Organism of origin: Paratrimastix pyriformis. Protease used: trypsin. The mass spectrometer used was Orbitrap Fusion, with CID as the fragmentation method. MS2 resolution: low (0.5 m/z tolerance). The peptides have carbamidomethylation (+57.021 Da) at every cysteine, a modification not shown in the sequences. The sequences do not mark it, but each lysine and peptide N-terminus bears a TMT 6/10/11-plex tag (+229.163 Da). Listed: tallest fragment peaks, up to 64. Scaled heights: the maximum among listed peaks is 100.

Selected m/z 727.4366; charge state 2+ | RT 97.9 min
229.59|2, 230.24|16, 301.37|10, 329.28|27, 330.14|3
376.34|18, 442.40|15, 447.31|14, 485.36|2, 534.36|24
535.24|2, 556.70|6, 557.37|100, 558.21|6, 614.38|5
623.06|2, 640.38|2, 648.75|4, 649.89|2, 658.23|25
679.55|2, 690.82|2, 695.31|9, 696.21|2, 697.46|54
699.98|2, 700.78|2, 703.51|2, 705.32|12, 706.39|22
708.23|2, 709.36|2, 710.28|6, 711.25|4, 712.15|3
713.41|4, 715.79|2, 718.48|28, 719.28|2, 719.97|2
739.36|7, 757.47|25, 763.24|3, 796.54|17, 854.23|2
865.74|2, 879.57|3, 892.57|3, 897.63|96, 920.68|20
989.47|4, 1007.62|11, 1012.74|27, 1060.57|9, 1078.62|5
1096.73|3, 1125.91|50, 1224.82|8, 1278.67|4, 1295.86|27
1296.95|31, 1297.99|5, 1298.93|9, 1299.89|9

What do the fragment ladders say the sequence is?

Neutral mass 1452.859 Da (precursor m/z 727.4366, 2+).

The y-ion series, read from the C-terminus, with a start of 19.018 (water plus a proton):
y1 376.34: +357.32 = K(+229.16)
y2 447.31: +70.97 = A
y3 534.36: +87.05 = S
y4 697.46: +163.10 = Y
y5 796.54: +99.08 = V
y6 897.63: +101.09 = T
y7 1012.74: +115.11 = D
y8 1125.91: +113.17 = L/I
From the last y ion to the whole peptide (MH+): 327.96 = V with the terminal +229.16

b series read N-terminus first; origin at a proton (1.007):
b1 329.28: +328.27 = V with the terminal +229.16
b2 442.40: +113.12 = L/I
b3 557.37: +114.97 = D
b5 757.47: +200.10 = tentatively A + E, or L/I + S, or T + V, order unknown
b6 920.68: +163.21 = Y
b7 1007.62: +86.94 = S
b8 1078.62: +71.00 = A
Last b ion to MH+ minus water: 357.24 = K(+229.16)

Peptide match VLDTVYSAK; calc. mass 1452.859 Da. The ladders do not distinguish L from I.

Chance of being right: 99%
Ion assignments: y1 +K 376.34; y2 +A 447.31; y3 +S 534.36; y4 +Y 697.46; y5 +V 796.54; y6 +T 897.63; y7 +D 1012.74; y8 +L 1125.91; b1 +V 329.28; b2 +L 442.40; b3 +D 557.37; b5 +TV 757.47; b6 +Y 920.68; b7 +S 1007.62; b8 +A 1078.62; y4-18 679.55; y6-18 879.57; b4-18 640.38; b8-18 1060.57; a1 301.37; a6 892.57; parent-18^2+ 718.48; y3 M+1 535.24; b3 M+1 558.21